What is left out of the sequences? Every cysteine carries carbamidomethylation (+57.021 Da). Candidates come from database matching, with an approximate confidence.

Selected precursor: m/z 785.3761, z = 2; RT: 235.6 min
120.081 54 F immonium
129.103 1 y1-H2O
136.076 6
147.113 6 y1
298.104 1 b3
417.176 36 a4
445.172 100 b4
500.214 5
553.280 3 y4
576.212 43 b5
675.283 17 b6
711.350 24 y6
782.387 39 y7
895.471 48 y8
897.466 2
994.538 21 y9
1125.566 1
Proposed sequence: [Gln->pyro-Glu]-QADFMVIAGTCFVK
Chance of being right: 0.99
Intensity explained: 97% | Taxon: Pseudomonas putida | Neutral mass: 1568.738 Da

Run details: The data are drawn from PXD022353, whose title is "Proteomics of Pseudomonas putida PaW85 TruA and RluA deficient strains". The sample was obtained from Pseudomonas putida KT2440. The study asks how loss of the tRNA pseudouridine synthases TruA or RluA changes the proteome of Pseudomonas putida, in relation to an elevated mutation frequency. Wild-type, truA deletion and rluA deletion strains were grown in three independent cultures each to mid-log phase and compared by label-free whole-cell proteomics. Conditions of this sample: strain: PaW85 (KT2440 isogenic); material: whole cells; genotype: wild type; medium: M9 glucose + casamino acids; time: mid-log phase. Proteins were digested with trypsin. Analysis was carried out on LTQ Orbitrap XL.